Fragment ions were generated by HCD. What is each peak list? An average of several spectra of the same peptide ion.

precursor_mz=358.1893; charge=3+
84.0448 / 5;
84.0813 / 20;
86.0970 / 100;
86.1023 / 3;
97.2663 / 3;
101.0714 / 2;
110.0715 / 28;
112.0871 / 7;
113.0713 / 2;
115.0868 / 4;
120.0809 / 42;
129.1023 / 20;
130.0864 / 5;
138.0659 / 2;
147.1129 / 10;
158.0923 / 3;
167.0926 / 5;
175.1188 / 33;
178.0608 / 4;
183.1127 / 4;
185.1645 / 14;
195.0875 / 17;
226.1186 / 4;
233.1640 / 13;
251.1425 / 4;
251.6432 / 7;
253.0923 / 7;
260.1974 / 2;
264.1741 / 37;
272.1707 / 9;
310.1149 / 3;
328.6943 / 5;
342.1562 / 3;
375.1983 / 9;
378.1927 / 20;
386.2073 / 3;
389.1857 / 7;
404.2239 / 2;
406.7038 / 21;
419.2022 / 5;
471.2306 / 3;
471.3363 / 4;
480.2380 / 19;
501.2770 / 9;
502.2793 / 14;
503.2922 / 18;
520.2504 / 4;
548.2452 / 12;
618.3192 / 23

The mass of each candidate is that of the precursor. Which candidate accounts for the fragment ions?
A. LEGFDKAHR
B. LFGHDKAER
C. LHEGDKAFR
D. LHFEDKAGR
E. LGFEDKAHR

Result: B, LFGHDKAER. Looking at matched b and y ions, we get 2 for A, 7 for B, 3 for C, 3 for D and 3 for E.

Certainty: almost certain, 99%
Annotation: 175.1188 y1, 375.1983 y3, 503.2922 y4, 618.3192 y5, 378.1927 y6++, 406.7038 y7++, 480.2380 y8++, 158.0923 y1-NH3, 471.2306 y8-H2O++, 233.1640 a2, 167.0926 int(GH-CO), 195.0875 int(GH), 253.0923 int(HD), 310.1149 int(GHD), 342.1562 int(FGH), 84.0448 immonium E-H2O, 84.0813 immonium K-NH3, 86.0970 immonium L/I, 110.0715 immonium H, 112.0871 immonium R-NH3, 120.0809 immonium F